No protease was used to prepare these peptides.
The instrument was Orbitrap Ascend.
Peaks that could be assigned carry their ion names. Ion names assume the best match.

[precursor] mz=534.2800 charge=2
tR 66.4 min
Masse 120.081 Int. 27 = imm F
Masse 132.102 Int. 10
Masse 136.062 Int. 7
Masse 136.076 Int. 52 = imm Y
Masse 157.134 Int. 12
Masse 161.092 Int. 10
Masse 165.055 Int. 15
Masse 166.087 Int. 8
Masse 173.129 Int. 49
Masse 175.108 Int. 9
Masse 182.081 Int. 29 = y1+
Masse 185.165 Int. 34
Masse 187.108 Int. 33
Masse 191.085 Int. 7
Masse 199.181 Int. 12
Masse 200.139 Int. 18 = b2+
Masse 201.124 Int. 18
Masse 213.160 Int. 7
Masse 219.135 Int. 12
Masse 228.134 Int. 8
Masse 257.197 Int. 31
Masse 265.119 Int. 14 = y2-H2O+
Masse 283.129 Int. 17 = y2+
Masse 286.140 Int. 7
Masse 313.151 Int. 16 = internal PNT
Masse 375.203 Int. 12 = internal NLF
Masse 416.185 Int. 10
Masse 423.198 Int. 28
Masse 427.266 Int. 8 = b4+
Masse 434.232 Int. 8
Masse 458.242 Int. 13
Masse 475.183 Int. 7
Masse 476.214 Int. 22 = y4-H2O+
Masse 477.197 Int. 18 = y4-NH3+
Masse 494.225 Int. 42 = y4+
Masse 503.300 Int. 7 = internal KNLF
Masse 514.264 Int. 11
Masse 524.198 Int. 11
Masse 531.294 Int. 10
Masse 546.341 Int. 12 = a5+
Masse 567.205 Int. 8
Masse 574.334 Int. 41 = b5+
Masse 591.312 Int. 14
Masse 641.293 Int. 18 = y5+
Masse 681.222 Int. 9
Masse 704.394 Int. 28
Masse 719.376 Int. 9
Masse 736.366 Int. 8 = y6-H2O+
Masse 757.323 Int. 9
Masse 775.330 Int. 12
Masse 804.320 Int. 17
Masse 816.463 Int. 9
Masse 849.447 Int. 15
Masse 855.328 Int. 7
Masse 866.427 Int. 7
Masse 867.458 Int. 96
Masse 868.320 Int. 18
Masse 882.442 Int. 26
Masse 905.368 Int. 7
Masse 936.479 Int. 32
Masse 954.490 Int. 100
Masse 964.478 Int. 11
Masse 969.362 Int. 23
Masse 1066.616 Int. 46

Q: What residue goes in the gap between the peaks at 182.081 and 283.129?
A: A difference of 101.048 is observed; it matches threonine (T), residue mass 101.048.

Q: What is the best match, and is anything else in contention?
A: AKNLFPNTY (0.99)

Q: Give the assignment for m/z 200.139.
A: The signal at m/z 200.139 is annotated b2+: the first 2 residues (AK), charge 1+.